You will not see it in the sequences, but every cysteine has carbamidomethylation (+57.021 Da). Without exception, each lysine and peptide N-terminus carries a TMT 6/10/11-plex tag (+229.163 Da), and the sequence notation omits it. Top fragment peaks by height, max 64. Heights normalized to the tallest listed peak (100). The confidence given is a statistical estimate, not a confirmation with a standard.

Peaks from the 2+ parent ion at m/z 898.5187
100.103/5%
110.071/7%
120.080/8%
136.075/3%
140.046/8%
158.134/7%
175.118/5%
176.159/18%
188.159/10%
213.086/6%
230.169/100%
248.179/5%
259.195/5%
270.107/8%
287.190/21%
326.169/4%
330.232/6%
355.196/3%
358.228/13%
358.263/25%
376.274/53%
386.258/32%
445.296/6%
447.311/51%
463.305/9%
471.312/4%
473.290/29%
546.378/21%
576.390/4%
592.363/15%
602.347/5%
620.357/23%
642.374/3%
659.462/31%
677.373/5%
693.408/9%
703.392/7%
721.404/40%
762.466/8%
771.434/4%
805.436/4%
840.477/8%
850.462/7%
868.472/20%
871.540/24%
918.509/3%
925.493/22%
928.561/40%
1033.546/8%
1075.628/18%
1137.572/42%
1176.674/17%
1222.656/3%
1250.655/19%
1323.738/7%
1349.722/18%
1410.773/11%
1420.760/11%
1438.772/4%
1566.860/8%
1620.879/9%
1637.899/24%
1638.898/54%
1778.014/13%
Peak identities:
376.27 → y1 +K
447.31 → y2 +A
546.38 → y3 +V
659.46 → y4 +I
871.54 → y6 +PD
928.56 → y7 +G
1075.63 → y8 +F
1176.67 → y9 +T
1323.74 → y10 +F
1410.77 → y11 +S
287.19 → b1 +G
386.26 → b2 +V
473.29 → b3 +S
620.36 → b4 +F
721.40 → b5 +T
868.47 → b6 +F
925.49 → b7 +G
1137.57 → b9 +PD
1250.66 → b10 +I
1349.72 → b11 +V
1420.76 → b12 +A
602.35 → b4-H2O
703.39 → b5-H2O
850.46 → b6-H2O
259.20 → a1
358.26 → a2
445.30 → a3
592.36 → a4
693.41 → a5
840.48 → a6
1222.66 → a10
213.09 → PD internal
270.11 → GPD internal
326.17 → PDI internal
120.08 → F immonium
230.17 → tag ion
Candidates, best first:
#1 GVSFTFGPDIVAK: almost certain
Modified residues: only the fixed ones
Molecular formula: C79[13C]8H136N16[15N]2O22
Calculated monoisotopic mass: 1795.0286 Da
Precursor error: -3.2 ppm
Intensity explained: 75%
Backbone bonds with an ion: 11 of 12
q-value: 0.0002
Protein: Serine/threonine-protein phosphatase (NEMVEDRAFT_v1g240980, A7RVJ0)
Observed mass: 1795.023 Da

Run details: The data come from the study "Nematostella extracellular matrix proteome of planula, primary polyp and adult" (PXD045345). Sample source (organism): Nematostella vectensis. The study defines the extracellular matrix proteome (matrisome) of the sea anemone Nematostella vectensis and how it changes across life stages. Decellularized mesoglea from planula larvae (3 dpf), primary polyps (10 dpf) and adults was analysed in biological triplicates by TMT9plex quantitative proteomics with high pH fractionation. Conditions of this sample: material: decellularized mesoglea (extracellular matrix). The peptides result from digestion with trypsin. The peptides were measured on Q Exactive.